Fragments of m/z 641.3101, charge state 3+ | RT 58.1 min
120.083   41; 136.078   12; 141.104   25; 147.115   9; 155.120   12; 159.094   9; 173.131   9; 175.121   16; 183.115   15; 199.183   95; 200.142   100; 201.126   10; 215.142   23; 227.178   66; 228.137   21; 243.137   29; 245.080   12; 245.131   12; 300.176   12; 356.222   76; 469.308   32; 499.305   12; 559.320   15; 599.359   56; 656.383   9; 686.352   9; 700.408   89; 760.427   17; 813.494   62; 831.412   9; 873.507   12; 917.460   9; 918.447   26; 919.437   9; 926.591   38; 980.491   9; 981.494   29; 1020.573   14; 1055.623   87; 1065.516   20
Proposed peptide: NIEDVTNAFSDFAN(deam)HVK - medium
Marked peaks: y1 = 147.115, y7 = 831.412, y8 = 918.447, y9 = 1065.516, b2 = 228.137, a2 = 200.142, F immonium = 120.083

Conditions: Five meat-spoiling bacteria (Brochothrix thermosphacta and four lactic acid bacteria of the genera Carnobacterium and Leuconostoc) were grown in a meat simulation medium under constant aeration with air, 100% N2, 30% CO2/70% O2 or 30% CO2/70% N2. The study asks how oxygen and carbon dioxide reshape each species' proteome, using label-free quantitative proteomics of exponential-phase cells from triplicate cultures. The sample: material: bacterial cells; medium: meat simulation medium; time: exponential growth phase. The digest was prepared with trypsin. MS/MS on Q Exactive HF-X, fragmentation by HCD.